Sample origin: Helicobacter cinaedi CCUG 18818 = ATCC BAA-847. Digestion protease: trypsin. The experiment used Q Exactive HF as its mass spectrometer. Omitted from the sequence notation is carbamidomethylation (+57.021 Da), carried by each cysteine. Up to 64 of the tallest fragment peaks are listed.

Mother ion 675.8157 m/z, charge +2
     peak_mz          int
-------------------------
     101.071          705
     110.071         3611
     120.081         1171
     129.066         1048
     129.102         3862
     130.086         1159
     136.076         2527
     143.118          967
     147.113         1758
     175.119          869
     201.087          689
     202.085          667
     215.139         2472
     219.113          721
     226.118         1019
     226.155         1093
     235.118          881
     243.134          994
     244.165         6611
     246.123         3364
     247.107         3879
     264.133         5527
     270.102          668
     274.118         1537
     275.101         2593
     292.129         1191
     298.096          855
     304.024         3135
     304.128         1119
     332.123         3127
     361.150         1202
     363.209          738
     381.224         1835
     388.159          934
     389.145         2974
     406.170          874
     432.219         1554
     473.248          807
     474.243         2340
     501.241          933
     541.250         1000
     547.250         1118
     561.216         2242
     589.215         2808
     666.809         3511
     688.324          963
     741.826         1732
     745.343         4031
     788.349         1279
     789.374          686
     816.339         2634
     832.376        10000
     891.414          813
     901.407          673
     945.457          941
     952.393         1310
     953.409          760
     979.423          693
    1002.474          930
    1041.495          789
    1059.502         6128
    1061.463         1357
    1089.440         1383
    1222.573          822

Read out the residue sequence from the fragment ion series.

Since the precursor at m/z 675.8157 has charge 2+, its neutral mass is 1349.617 Da.

y fragments, read from the C-terminus, starting with one water and one proton (19.018):
y1 147.113: +128.095 = K
y2 244.165: +97.052 = P
y3 381.224: +137.059 = H
y4 541.250: +160.026 = C(+57.02)
y5 688.324: +147.074 = F
y6 745.343: +57.019 = G
y7 832.376: +87.033 = S
y8 945.457: +113.081 = L/I
y9 1002.474: +57.017 = G
y10 1059.502: +57.028 = G
y11 1222.573: +163.071 = Y
Delta (MH+ - last y): 128.05 = Q

Series: b; read from: N-terminus; start: a proton (1.007):
b2 292.129: +291.122 = possibly Q + Y
b 406.170: +114.041 = maybe N, or G + G

Result: QYGGISGFCHPK, 1349.619 Da (calculated). Note that the steps do not separate L from I.

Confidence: confident
Annotated peaks:
* 832.376 = y7
* 244.165 = y2
* 1059.502 = y10
* 264.133 = a2
* 745.343 = y6
* 129.102 = y1-H2O
* 110.071 = imm H
* 666.809 = prec-H2O++
* 332.123 = b3-NH3
* 389.145 = b4-NH3
* 275.101 = b2-NH3
* 136.076 = imm Y
* 381.224 = y3
* 147.113 = y1
* 274.118 = b2-H2O
* 952.393 = b9-H2O
* 292.129 = b2
* 120.081 = imm F
* 130.086 = y1-NH3
* 226.155 = y2-H2O
* 541.250 = y4
* 688.324 = y5
* 945.457 = y8
* 388.159 = b4-H2O
* 501.241 = b5-H2O
* 1002.474 = y9
* 235.118 = internal HP
* 406.170 = b4
* 298.096 = internal CH
* 1222.573 = y11
* 1041.495 = y10-H2O
* 101.071 = a1
* 270.102 = internal CH-CO